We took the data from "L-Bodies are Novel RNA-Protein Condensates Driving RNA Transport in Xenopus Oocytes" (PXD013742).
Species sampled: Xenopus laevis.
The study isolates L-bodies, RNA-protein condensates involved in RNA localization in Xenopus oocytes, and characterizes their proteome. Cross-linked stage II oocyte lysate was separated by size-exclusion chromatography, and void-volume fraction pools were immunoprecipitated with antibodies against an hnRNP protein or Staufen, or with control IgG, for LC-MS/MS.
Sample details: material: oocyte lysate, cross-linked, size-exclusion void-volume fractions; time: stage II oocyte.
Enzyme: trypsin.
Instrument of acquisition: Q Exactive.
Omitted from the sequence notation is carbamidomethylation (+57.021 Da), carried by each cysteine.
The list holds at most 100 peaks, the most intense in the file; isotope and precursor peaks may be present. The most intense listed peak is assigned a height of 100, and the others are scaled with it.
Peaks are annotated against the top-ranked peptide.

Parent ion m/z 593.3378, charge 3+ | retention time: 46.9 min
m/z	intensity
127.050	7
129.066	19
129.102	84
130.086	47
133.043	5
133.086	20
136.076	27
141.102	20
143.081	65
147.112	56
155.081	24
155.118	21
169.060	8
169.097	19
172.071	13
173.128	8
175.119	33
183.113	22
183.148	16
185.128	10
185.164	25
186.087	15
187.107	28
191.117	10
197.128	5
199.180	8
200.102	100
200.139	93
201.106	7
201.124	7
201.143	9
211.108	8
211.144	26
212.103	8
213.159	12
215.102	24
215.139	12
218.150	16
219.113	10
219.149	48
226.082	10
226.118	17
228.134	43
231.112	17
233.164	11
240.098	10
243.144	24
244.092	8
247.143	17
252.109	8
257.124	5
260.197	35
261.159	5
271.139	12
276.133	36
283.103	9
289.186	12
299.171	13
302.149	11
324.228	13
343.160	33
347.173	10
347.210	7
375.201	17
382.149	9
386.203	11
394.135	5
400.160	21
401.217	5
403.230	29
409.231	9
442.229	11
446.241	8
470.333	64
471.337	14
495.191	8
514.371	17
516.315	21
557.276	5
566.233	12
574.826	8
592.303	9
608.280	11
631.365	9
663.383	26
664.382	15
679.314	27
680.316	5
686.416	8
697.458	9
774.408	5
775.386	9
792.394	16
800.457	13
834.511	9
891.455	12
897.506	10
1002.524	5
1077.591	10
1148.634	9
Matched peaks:
129.10	y1-H2O
130.09	y1-NH3
143.08	b2
147.11	y1
200.10	b3
201.11	b3 M+1
243.14	a4
260.20	y2
271.14	b4
276.13	int GAF
299.17	int LAN
324.23	int IPL
347.17	int AGAF
375.20	int GAFV
470.33	y4
471.34	y4 M+1
495.19	int NEHN
574.83	y10 2+
631.37	y11 2+
697.46	y6
834.51	y7
1148.63	y10
Sequence: AAGAFVLANEHNIPLLK (confidence 0.99)
Chemical formula: C82H132N22O22
Monoisotopic mass: 1776.9887 Da
Mass error: +1.6 ppm
Matched intensity: 35%
Backbone bonds with an ion: 10 of 16
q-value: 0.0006
Precursor neutral mass: 1776.992 Da